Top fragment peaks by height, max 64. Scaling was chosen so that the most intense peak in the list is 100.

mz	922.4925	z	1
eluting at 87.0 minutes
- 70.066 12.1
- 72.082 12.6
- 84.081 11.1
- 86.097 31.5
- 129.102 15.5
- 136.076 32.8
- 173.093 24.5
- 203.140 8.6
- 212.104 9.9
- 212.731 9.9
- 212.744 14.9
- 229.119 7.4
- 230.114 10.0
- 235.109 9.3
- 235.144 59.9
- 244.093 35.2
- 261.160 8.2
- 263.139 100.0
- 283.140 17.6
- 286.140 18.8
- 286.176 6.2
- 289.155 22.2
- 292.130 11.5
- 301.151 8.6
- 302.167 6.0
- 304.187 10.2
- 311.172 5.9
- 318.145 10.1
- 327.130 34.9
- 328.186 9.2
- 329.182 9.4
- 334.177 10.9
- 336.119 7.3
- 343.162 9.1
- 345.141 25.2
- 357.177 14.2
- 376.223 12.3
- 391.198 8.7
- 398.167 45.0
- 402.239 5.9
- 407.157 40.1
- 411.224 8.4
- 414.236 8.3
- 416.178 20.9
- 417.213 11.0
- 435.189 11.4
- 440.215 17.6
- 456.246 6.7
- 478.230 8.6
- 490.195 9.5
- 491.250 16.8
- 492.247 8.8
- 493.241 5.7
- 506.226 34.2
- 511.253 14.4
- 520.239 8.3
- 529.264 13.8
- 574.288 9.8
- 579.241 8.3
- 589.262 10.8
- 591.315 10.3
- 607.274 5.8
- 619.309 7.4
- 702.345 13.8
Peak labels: 203.140 y2; 304.187 y3; 263.139 b2; 376.223 b3; 491.250 b4; 619.309 b6; 286.176 y3-H2O; 414.236 y5-H2O; 529.264 y6-H2O; 702.345 b7-H2O; 235.144 a2; 591.315 a6; 212.104 int. GAT-H2O; 230.114 int. GAT; 244.093 int. DGA; 286.140 int. IDG; 301.151 int. GATA; 328.186 int. VID; 345.141 int. DGAT; 357.177 int. IDGA; 72.082 immonium V; 86.097 immonium L/I; 136.076 immonium Y
Peptide candidates:
#1 YVIDGATAL: highly likely, 90%
#2 YQDIVTAL: less likely, 5%
The fragments do not clearly separate these candidates.
Modifications: none
Elemental formula: C42H67N9O14
Monoisotopic mass: 921.4807 Da
Precursor mass error: +4.9 ppm
Matched intensity: 46%
Backbone bonds with an ion: 5 of 8
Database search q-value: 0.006
Species: Homo sapiens
Order not fixed by the main ion series: Y1-V2, G5-A6, A8-L9

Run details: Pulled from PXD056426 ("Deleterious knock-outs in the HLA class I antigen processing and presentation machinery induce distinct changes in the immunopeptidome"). Organism(s): Homo sapiens. Sample conditions: strain: HAP1; material: cultured cells; extract: HLA class I immunopeptides (W6/32 immunoprecipitation). Enzyme: none (no digestion step). Mass spectrometer Q Exactive HF, fragmentation HCD.